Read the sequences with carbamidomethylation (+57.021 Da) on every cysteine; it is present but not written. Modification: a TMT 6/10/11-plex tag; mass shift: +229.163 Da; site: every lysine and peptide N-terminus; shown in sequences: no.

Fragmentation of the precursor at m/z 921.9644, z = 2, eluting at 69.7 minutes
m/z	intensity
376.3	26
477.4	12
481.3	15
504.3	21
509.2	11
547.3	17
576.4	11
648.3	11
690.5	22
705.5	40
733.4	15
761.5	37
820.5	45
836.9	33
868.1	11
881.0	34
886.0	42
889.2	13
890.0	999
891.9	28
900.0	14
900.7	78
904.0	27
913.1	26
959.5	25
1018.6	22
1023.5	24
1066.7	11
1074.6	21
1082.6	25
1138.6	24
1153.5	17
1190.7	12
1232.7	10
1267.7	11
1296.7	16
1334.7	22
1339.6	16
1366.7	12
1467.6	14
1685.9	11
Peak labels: 820.5 y5 | 705.5 y4 | 761.5 b5 | 913.1 prec-H2O++ | 376.3 y1 | 1082.6 y7 | 1023.5 b7 | 1138.6 b8 | 547.3 b3 | 1366.7 b10 | 477.4 y2 | 576.4 y3
Proposed sequence: GMETIM[Oxidation]DDEVTK
Posterior probability: 99%
Lower-ranked matches: none close
Modifications: oxidation on M6
Calculated mass: 1841.9156 Da
Precursor mass error: -0.8 ppm
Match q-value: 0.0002
Protein match: Glycerol-3-phosphate acyltransferase 4 (GPAT4, Q86UL3)
Organism: Homo sapiens
Precursor neutral mass: 1841.914 Da

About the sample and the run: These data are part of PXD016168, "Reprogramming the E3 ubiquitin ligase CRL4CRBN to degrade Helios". The sample comes from Homo sapiens. Proteolytic enzyme: trypsin. Instrument = Orbitrap Fusion Lumos; fragmentation = CID. The fragment scans are low resolution (about ±0.5 m/z).